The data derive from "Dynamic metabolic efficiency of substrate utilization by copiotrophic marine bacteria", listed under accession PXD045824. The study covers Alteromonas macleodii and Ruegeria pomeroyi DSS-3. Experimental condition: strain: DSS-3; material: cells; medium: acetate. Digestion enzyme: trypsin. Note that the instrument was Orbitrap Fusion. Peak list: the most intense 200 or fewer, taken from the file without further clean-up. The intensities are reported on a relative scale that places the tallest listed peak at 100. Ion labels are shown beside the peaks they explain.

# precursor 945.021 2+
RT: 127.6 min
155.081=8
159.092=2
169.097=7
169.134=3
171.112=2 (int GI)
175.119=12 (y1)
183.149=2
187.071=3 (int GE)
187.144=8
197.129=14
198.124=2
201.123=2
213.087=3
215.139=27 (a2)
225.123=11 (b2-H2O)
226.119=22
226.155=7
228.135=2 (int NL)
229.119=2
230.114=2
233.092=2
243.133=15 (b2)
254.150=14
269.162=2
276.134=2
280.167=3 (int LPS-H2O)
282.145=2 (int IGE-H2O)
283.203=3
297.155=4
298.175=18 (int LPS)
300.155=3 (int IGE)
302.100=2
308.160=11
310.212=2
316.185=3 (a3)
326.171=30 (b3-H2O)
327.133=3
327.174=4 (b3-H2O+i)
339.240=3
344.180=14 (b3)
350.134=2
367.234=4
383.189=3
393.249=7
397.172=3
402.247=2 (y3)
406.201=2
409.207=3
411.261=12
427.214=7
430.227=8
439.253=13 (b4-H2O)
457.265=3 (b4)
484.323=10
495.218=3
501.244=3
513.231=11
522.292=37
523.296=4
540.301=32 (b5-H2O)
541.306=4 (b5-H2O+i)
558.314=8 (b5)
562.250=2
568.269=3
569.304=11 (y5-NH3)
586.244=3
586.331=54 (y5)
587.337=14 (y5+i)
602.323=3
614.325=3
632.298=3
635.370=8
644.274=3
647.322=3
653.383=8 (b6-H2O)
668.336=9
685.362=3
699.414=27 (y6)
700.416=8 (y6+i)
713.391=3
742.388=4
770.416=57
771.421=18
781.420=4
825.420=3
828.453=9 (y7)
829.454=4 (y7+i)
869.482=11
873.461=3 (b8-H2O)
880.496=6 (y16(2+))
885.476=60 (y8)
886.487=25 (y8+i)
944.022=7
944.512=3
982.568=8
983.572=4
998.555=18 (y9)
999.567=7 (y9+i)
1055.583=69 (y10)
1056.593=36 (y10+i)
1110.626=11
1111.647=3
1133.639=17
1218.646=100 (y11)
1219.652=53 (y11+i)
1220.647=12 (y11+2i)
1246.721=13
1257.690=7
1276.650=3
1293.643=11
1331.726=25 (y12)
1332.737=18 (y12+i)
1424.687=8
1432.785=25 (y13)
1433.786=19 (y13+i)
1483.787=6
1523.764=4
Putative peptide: ELTLTIYGIGELPSNLR - 99%
Theoretical neutral mass: 1888.0306 Da | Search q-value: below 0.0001 | Taxon: Ruegeria pomeroyi | Precursor neutral mass: 1888.027 Da | Order not fixed by the main ion series: P13-S14, N15-L16